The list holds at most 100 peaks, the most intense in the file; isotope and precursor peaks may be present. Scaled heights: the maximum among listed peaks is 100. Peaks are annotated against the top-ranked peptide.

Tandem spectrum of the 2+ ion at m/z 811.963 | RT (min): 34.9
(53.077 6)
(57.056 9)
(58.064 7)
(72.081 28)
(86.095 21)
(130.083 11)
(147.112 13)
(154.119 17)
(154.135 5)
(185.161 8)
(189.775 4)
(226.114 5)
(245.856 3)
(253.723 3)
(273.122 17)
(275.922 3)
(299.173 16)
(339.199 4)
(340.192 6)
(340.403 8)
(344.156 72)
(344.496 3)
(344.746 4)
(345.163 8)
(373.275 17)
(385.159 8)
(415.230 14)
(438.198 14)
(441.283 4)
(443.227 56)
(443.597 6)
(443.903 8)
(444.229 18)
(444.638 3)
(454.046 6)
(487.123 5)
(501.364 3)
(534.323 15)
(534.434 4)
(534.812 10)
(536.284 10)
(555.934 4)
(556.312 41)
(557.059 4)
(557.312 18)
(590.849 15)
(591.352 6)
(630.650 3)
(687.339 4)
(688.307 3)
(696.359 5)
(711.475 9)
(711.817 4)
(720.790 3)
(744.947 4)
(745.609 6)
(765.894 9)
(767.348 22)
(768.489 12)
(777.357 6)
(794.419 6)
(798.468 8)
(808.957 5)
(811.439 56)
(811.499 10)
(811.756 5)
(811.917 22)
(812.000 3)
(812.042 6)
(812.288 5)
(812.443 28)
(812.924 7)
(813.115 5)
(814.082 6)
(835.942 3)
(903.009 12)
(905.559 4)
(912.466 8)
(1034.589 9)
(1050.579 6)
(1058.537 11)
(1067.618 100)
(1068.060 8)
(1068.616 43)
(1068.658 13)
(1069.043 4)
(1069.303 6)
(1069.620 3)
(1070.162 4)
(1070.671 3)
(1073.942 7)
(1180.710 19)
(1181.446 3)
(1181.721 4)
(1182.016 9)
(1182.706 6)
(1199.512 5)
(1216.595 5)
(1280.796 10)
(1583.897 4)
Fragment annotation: 72.081 is V immonium, 86.095 is L/I immonium, 130.083 is y1-NH3, 147.112 is y1, 273.122 is b2, 339.199 is int(LPQ), 344.156 is b3, 345.163 is b3 isotope, 373.275 is y3, 415.230 is a4, 443.227 is b4, 444.229 is b4 isotope, 534.323 is y9^2, 556.312 is b5, 557.312 is b5 isotope, 590.849 is y10^2, 591.352 is y10^2 isotope, 711.475 is y6, 912.466 is b8, 1050.579 is y9-NH3, 1067.618 is y9, 1068.616 is y9 isotope, 1180.710 is y10, 1181.721 is y10 isotope
Best candidate: [+27.9949]-FPAVLPQMPLQLIK
Confidence: highly likely
PTMs: formylation on the N-terminus | Chemical formula: C78H127N17O18S | Monoisotopic mass: 1621.9266 Da | Matched intensity: 50% | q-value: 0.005 | Residues whose order the peaks leave open: F1-P2, P6-M8, P9-Q11

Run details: Digestion protease: trypsin. Precursor fragmentation: CID.